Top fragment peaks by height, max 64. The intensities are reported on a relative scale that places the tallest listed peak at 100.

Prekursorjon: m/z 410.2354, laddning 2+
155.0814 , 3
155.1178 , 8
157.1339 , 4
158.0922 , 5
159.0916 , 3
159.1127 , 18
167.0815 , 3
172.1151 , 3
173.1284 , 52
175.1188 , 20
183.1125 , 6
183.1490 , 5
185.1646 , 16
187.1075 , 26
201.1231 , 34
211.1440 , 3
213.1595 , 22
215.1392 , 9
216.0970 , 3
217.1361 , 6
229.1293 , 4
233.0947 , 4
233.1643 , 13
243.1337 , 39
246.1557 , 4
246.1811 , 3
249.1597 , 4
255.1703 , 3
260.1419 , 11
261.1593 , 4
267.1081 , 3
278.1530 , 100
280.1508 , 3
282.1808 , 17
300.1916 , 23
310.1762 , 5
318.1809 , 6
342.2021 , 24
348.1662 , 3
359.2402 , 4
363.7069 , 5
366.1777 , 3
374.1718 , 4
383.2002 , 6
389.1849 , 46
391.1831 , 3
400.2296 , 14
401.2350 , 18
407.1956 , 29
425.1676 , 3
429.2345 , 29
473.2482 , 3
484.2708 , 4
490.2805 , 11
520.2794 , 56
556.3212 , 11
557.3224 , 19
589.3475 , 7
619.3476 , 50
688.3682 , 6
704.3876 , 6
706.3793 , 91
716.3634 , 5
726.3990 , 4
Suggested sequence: LSVLEMK
P(correct): 0.99
Next best: -
Modified residues: none | Chemical formula: C36H66N8O11S | Matched intensity: 75% | Bond coverage: 5 of 6 | From protein: Enoyl-CoA hydratase/isomerase family protein (SPO3025, Q5LP27) | Protein positions: 134-140 | Order not shown by the fragments: M6-K7
Fragment ions:
155.0814 , 3 n/a
155.1178 , 8 n/a
157.1339 , 4 n/a
158.0922 , 5 n/a
159.0916 , 3 n/a
159.1127 , 18 int(SV-CO)
167.0815 , 3 n/a
172.1151 , 3 n/a
173.1284 , 52 a2
175.1188 , 20 n/a
183.1125 , 6 b2-H2O
183.1490 , 5 n/a
185.1646 , 16 int(VL-CO)
187.1075 , 26 int(SV)
201.1231 , 34 b2
211.1440 , 3 n/a
213.1595 , 22 int(VL)
215.1392 , 9 int(LE-CO)
216.0970 , 3 n/a
217.1361 , 6 n/a
229.1293 , 4 n/a
233.0947 , 4 n/a
233.1643 , 13 n/a
243.1337 , 39 int(LE)
246.1557 , 4 n/a
246.1811 , 3 n/a
249.1597 , 4 n/a
255.1703 , 3 n/a
260.1419 , 11 y2-H2O
261.1593 , 4 n/a
267.1081 , 3 n/a
278.1530 , 100 y2
280.1508 , 3 n/a
282.1808 , 17 b3-H2O
300.1916 , 23 b3
310.1762 , 5 y5++
318.1809 , 6 n/a
342.2021 , 24 int(VLE)
348.1662 , 3 n/a
359.2402 , 4 n/a
363.7069 , 5 n/a
366.1777 , 3 n/a
374.1718 , 4 int(LEM)
383.2002 , 6 n/a
389.1849 , 46 y3-H2O
391.1831 , 3 n/a
400.2296 , 14 n/a
401.2350 , 18 n/a
407.1956 , 29 y3
425.1676 , 3 n/a
429.2345 , 29 int(SVLE)
473.2482 , 3 n/a
484.2708 , 4 n/a
490.2805 , 11 n/a
520.2794 , 56 y4
556.3212 , 11 n/a
557.3224 , 19 n/a
589.3475 , 7 n/a
619.3476 , 50 y5
688.3682 , 6 y6-H2O
704.3876 , 6 n/a
706.3793 , 91 y6
716.3634 , 5 n/a
726.3990 , 4 n/a

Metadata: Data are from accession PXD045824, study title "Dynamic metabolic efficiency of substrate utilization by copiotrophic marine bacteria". Organisms in this study: Alteromonas macleodii and Ruegeria pomeroyi DSS-3. Sample details: strain: DSS-3; material: cells; medium: glucose + acetate. enzyme=trypsin. MS instrument: Orbitrap Fusion.